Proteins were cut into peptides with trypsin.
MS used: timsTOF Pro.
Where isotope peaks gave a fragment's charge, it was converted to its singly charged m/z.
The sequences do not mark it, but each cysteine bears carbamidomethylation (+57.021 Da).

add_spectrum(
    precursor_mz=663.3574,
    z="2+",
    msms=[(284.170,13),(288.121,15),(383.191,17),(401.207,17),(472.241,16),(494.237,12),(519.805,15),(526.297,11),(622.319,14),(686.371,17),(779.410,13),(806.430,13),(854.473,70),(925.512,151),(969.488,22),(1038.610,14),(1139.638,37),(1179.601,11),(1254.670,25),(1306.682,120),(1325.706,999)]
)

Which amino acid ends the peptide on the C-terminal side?
Residue: lysine (K).

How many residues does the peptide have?
The peptide has 11 residues.

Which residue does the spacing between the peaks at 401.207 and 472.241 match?
Gap of 71.034 observed, consistent with residue mass 71.037 for alanine (A).

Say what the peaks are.
y2	284.170
b3	288.121
b4-H2O	383.191
b4	401.207
b5	472.241
int(NELH)	494.237
y8^2	519.805
y4	526.297
y5-H2O	622.319
b6	686.371
y6	854.473
y7	925.512
y8	1038.610
y9	1139.638
b10	1179.601
y10	1254.670
precursor	1325.706

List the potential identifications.
ADTIAK[hydroxyisobutyryl]NELHK
Confidence: 90%

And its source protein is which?
Septin-11 (Septin11, Q8C1B7), residues 185 to 195.